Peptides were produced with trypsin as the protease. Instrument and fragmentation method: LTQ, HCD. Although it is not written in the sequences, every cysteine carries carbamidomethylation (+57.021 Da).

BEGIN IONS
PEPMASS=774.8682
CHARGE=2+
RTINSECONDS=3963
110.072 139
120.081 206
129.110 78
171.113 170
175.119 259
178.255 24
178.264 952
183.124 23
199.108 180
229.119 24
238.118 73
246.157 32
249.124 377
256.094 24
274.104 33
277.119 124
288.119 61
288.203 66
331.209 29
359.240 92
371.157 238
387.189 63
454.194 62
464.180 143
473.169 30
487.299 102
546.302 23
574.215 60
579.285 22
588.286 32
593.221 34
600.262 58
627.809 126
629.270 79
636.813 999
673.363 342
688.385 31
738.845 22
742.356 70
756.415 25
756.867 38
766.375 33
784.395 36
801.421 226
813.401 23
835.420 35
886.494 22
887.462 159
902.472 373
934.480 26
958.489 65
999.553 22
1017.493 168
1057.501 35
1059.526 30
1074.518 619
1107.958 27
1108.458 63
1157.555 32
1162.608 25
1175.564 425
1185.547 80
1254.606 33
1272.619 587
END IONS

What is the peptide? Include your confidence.
FEPTGDTQGEQAIR
Certainty: 99%

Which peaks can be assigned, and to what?
- 120.081: imm(F)
- 171.113: internal PT-CO
- 175.119: y1
- 199.108: internal PT
- 249.124: a2
- 256.094: internal TGD-H2O
- 274.104: internal TGD
- 277.119: b2
- 288.203: y2
- 359.240: y3
- 371.157: internal PTGD
- 487.299: y4
- 579.285: y11-H2O 2+
- 588.286: y11 2+
- 600.262: internal PTGDTQ
- 627.809: y12-H2O 2+
- 636.813: y12 2+
- 673.363: y6
- 784.395: y7-NH3
- 801.421: y7
- 902.472: y8
- 1017.493: y9
- 1057.501: y10-NH3
- 1074.518: y10
- 1157.555: y11-H2O
- 1175.564: y11
- 1254.606: y12-H2O
- 1272.619: y12

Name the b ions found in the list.
b2.

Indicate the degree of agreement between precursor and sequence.
theoretical_mz=774.8681; error=+0.2 ppm.

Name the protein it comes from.
Probable outer membrane lipoprotein (RHE_CH00187, Q2KDS5), residues 61 to 74.